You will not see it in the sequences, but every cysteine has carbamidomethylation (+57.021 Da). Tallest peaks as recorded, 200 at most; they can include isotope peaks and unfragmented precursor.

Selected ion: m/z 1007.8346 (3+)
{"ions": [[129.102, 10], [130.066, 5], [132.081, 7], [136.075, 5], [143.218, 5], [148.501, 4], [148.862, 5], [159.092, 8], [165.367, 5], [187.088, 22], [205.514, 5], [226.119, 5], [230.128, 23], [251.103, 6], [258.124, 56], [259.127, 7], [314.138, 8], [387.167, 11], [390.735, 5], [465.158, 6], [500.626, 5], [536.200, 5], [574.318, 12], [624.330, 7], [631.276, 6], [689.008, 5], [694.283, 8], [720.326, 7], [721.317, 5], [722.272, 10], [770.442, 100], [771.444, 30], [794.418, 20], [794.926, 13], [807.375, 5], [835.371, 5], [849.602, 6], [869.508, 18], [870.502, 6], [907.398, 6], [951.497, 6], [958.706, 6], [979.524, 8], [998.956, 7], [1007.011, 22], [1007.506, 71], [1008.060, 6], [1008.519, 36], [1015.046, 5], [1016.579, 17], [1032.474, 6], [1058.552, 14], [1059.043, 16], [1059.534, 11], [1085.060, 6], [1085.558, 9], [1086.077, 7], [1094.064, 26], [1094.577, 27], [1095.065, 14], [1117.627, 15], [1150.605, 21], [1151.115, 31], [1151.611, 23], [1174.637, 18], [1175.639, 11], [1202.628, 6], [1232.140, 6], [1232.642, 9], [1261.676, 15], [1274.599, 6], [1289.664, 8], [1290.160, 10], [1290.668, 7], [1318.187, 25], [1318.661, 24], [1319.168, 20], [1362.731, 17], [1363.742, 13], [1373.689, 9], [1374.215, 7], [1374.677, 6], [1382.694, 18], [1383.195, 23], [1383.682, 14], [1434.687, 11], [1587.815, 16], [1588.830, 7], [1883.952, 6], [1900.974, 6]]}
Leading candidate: AWEGN[Deamidated]YLASKPDTPQTSGTFVPVANELK (0.98)
Modifications: deamidation on N5
Molecular formula: C136H205N33O45
Calculated mass: 3020.4767 Da
Precursor error: +1.7 ppm
Share of listed intensity explained: 60%
Bonds covered: 18 of 27
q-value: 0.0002
Protein: Unconventional myosin-Id (MYO1D, O94832)
Residues: 822-849
Protein's organism: Homo sapiens
Precursor neutral mass: 3020.482 Da
Interpreted peaks: 574.318 -> y5, 770.442 -> y7, 869.508 -> y8, 1016.579 -> y9, 1117.627 -> y10, 1174.637 -> y11, 1261.676 -> y12, 1362.731 -> y13, 1587.815 -> y15, 794.418 -> y15(2+), 1900.974 -> y18, 1015.046 -> y19(2+), 1058.552 -> y20(2+), 1094.064 -> y21(2+), 1150.605 -> y22(2+), 1232.140 -> y23(2+), 1289.664 -> y24(2+), 1318.187 -> y25(2+), 1382.694 -> y26(2+), 258.124 -> b2, 387.167 -> b3, 722.272 -> b6, 835.371 -> b7, 129.102 -> y1-18, 1883.952 -> y18-17, 1085.060 -> y21-18(2+), 1085.558 -> y21-17(2+), 1373.689 -> y26-18(2+), 230.128 -> a2, 694.283 -> a6, 226.119 -> int. PQ, 136.075 -> Y immonium, 159.092 -> W immonium, 259.127 -> b2 13C, 771.444 -> y7 13C, 794.926 -> y15(2+) 13C, 1151.115 -> y22(2+) 13C, 1151.611 -> y22(2+) 13C2, 1175.639 -> y11 13C, 1232.642 -> y23(2+) 13C, 1290.160 -> y24(2+) 13C, 1290.668 -> y24(2+) 13C2, 1363.742 -> y13 13C, 1383.195 -> y26(2+) 13C, 1588.830 -> y15 13C

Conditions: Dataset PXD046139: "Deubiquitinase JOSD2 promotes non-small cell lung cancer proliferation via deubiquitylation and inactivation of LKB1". In terms of species, the sample is from Homo sapiens. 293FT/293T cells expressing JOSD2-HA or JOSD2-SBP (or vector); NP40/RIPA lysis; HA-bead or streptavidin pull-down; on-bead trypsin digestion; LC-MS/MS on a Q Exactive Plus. Digestion was done with trypsin. MS/MS on Q Exactive Plus, fragmentation by HCD.